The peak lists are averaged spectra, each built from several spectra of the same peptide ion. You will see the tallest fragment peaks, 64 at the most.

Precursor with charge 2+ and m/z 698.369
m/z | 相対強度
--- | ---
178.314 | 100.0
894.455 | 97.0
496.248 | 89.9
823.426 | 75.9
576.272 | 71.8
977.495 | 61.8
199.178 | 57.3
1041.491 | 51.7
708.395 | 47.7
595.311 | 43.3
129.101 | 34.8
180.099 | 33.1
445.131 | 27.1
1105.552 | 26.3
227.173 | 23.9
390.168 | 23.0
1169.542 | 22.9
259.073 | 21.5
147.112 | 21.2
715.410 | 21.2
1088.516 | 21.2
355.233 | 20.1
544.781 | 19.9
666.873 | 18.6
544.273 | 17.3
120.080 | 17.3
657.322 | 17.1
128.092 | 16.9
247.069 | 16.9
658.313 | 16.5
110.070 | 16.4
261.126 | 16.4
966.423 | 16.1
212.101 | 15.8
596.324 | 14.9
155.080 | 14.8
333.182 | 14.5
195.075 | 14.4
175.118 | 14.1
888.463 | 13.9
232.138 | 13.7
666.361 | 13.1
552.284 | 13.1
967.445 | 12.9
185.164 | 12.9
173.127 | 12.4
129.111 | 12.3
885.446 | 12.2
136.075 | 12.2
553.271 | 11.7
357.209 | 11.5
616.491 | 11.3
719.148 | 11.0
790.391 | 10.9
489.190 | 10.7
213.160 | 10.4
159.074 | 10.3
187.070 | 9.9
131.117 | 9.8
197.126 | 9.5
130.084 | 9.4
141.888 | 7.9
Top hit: LLQM[Oxidation]ADLVYTGR (prob. 99%)
Theoretical neutral mass: 1394.7228 Da
Residues whose order the peaks leave open: none
Assigned peaks:
129.11  imm(R)
136.08  imm(Y)
159.07  int. TG
175.12  y1
185.16  int. LV-CO
187.07  int. AD
199.18  a2
213.16  int. LV
227.17  b2
232.14  y2
333.18  y3
355.23  b3
496.25  y4
576.27  y10-H2O 2+
595.31  y5
596.32  y5 iso1
666.36  parent-CH4SO 2+
666.87  parent-CH4SO 2+ iso1
708.40  y6
823.43  y7
894.46  y8
977.50  y9-CH4SO
1041.49  y9
1105.55  y10-CH4SO
1169.54  y10

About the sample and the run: This sample is of Escherichia coli origin. The fragmentation method was HCD.